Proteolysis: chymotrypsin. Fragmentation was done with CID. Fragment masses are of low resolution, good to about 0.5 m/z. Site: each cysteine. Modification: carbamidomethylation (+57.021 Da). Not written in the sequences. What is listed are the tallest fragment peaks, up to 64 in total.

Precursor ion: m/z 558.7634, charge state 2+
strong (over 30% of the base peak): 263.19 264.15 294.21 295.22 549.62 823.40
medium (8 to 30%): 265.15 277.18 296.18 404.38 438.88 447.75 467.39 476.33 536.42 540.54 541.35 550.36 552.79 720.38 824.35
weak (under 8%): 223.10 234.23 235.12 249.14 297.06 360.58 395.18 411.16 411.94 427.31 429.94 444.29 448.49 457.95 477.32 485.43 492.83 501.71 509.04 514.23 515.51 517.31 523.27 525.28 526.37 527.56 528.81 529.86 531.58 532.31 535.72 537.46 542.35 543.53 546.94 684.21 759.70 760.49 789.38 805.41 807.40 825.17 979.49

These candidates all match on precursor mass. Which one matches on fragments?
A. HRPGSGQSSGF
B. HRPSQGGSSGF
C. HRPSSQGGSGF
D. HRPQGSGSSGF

A
b and y ion matches: 14 for A, 10 for B, 8 for C and 11 for D.

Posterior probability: 0.99
Marked peaks: 223.10 [y2+], 525.28 [y5+], 823.40 [y9+], 979.49 [y10+], 294.21 [b2+], 720.38 [b7+], 807.40 [b8+], 404.38 [b8++], 447.75 [b9++], 476.33 [b10++], 805.41 [y9-H2O+], 277.18 [b2-NH3+], 517.31 [b5-H2O+], 789.38 [b8-H2O+], 549.62 [prec-H2O++], 824.35 [y9+ 13C]